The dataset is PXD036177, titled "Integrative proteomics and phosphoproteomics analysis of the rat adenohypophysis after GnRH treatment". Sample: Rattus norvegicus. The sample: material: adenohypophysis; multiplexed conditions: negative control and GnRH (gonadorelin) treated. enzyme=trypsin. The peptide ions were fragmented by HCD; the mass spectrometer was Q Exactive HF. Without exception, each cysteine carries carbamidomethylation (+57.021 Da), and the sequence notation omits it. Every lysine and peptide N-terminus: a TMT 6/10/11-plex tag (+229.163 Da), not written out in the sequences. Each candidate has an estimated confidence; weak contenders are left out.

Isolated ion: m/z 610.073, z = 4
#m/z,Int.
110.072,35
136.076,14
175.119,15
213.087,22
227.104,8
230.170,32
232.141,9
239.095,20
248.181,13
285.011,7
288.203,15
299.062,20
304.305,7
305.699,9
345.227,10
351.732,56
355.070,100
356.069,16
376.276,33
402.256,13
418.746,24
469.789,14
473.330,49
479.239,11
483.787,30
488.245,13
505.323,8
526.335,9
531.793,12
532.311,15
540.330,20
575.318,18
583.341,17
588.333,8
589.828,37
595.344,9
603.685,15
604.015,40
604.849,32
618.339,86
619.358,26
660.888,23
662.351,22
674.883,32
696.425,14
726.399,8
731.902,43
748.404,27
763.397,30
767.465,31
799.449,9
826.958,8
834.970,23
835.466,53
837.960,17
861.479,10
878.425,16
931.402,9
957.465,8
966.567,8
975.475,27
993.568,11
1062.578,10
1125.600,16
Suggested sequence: HRPGALTTN[Deamidated]GINPDTSTEIGR (95%)
Mods: deamidation on N9
Molecular formula: C99[13C]4H170N31[15N]O36
Intensity explained: 33%
Bond coverage: 12 of 20
Organism: Rattus norvegicus
Peak assignments: 110.072 imm H, 175.119 y1, 230.170 tag ion, 232.141 y2, 345.227 y3, 479.239 y9-H2O 2+, 488.245 y9 2+, 505.323 b2-H2O, 532.311 b8 2+, 575.318 y5, 589.828 b9 2+, 618.339 b10 2+, 662.351 y6, 674.883 b11 2+, 731.902 b12 2+, 763.397 y7, 878.425 y8, 957.465 y9-H2O, 975.475 y9